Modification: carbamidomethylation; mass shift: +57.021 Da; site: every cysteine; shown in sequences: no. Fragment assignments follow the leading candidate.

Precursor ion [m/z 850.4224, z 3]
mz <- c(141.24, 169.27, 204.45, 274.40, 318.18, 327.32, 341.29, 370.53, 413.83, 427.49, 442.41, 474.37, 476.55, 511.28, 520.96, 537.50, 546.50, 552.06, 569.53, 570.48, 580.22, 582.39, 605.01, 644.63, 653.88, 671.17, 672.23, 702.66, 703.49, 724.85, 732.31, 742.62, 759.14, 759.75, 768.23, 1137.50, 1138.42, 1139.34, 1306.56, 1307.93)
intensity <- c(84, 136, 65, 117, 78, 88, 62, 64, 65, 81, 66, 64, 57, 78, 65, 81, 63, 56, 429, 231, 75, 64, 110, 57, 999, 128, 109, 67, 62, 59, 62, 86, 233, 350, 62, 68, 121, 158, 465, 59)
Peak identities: 1138.42 -> y10, 1306.56 -> y12, 653.88 -> y12 2+, 759.75 -> y23 3+, 671.17 -> b8, 569.53 -> y16 3+ or y10 2+, 605.01 -> y5 or y11 2+
Peptide matches:
  GDTPASAAGDTLSVPAPAVQ[+0.9840]HEDTIK (confidence 0.75)

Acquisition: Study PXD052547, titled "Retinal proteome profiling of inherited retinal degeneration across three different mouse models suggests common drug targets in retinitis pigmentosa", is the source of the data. Sample organism: Mus musculus. The study profiles the retinal proteome of three inherited retinal degeneration mouse models (rd10, RhoP23H/WT and Rpe65 knockout) against age- and sex-matched wild-type mice to find shared disease pathways and drug targets in retinitis pigmentosa. Cohorts were raised at two institutions and measured in three facilities with data-dependent or data-independent acquisition. The runs here are P23H heterozygous retinas from one data-dependent acquisition cohort. Conditions of this sample: material: retina; genotype: RhoP23H/WT heterozygous; health: retinitis pigmentosa model (autosomal dominant). The enzyme used for digestion was trypsin. Fragmentation by HCD; spectra measured on Orbitrap Fusion Lumos. MS2 resolution: low (0.5 m/z tolerance).